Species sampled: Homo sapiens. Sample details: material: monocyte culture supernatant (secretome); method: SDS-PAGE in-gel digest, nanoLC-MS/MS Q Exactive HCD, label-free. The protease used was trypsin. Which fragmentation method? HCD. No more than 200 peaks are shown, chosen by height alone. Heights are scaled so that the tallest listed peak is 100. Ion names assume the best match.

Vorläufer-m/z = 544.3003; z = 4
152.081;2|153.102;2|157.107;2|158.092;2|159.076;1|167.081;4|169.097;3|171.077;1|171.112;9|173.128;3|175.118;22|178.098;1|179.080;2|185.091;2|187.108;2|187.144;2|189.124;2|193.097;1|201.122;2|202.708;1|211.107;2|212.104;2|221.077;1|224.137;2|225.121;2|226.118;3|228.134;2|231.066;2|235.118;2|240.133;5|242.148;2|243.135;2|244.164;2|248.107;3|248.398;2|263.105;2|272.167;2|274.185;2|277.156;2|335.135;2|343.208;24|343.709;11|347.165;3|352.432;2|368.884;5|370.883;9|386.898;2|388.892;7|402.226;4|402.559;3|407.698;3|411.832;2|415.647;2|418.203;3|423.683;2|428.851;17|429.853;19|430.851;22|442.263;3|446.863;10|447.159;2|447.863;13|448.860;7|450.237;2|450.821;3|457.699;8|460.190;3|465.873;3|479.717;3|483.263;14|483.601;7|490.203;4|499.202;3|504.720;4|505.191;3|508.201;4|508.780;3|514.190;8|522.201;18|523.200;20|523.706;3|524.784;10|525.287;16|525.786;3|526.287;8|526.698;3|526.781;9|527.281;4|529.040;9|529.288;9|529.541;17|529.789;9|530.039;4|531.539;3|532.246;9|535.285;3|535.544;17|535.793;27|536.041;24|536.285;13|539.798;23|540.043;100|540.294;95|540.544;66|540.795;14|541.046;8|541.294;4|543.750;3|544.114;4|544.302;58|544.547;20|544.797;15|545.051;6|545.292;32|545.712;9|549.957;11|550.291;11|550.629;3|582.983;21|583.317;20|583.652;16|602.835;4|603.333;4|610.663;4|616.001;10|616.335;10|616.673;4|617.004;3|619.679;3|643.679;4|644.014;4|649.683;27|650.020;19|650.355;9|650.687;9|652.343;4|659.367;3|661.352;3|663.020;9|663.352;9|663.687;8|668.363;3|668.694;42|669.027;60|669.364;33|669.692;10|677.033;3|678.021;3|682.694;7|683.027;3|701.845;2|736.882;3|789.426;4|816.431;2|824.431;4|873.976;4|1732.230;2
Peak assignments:
- 175.12: y1
- 274.19: y2
- 343.21: y6²⁺
- 524.78: y9²⁺
- 602.84: y10²⁺
- 402.23: y10³⁺
- 483.26: y12³⁺
- 873.98: y15²⁺
- 582.98: y15³⁺
- 616.00: y16³⁺
- 649.68: y17³⁺
- 668.69: y18³⁺
- 171.11: b1
- 228.13: b2
- 824.43: b15²⁺
- 549.96: b15³⁺
- 157.11: y1-H2O
- 158.09: y1-NH3
- 211.11: b2-NH3
- 736.88: b13-NH3²⁺
- 539.80: parent-H2O⁴⁺
- 540.04: parent-NH3⁴⁺
- 544.30: parent⁴⁺
- 343.71: y6²⁺ isotope
- 402.56: y10³⁺ isotope
- 483.60: y12³⁺ isotope
- 540.29: parent-NH3⁴⁺ isotope
- 540.54: parent-NH3⁴⁺ 2nd isotope
- 540.80: parent-NH3⁴⁺ 3rd isotope
- 544.55: parent⁴⁺ isotope
- 544.80: parent⁴⁺ 2nd isotope
- 545.05: parent⁴⁺ 3rd isotope
- 550.29: b15³⁺ isotope
- 550.63: b15³⁺ 2nd isotope
- 583.32: y15³⁺ isotope
- 583.65: y15³⁺ 2nd isotope
- 603.33: y10²⁺ isotope
- 616.34: y16³⁺ isotope
- 616.67: y16³⁺ 2nd isotope
- 617.00: y16³⁺ 3rd isotope
- 650.02: y17³⁺ isotope
- 650.36: y17³⁺ 2nd isotope
- 650.69: y17³⁺ 3rd isotope
- 669.03: y18³⁺ isotope
- 669.36: y18³⁺ 2nd isotope
- 669.69: y18³⁺ 3rd isotope
Top candidate: [Acetyl]-KGTVVAEKDRPHEGTRPVR - 99%
Elemental formula: C92H156N32O29 | Calculated mass: 2173.1716 Da | From protein: Coronin-1A (CORO1A, P31146) | Protein positions: 207-225 | Protein's organism: Homo sapiens | Neutral mass: 2173.172 Da